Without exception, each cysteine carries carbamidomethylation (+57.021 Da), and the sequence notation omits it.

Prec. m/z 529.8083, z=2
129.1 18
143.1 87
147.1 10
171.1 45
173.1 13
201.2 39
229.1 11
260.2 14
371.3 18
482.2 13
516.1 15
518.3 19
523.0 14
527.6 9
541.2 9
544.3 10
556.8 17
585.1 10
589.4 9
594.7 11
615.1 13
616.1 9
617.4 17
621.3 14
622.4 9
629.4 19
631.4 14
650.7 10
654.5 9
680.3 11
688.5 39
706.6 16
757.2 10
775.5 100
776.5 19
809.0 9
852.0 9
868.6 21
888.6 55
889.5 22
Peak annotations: y7+ 775.5, a2+ 143.1, y8+ 888.6, b2+ 171.1, y6+ 688.5, y8+ isotope 889.5, y7+ isotope 776.5, y4+ 518.3, y1-H2O+ 129.1, b4+ 371.3, y5+ 617.4, y2+ 260.2, y1+ 147.1
Candidate peptides:
1. AVISAVEELK | secure
Modified residues: none
Chemical formula: C47H83N11O16
Calculated monoisotopic mass: 1057.6019 Da
Intensity explained: 57%
Stretches of unproven order: A1-V2

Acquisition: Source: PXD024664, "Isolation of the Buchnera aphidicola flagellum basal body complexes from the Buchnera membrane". Sampled organism(s): Buchnera aphidicola str. APS (Acyrthosiphon pisum). Sample details: strain: APS (symbiont of Acyrthosiphon pisum); material: Buchnera cells isolated from pea aphids; host: Acyrthosiphon pisum line LSR1, 4th instar. Protein cleavage by trypsin. The peptides were measured on Orbitrap Fusion. Low-resolution MS/MS; allow 0.5 m/z on fragment masses.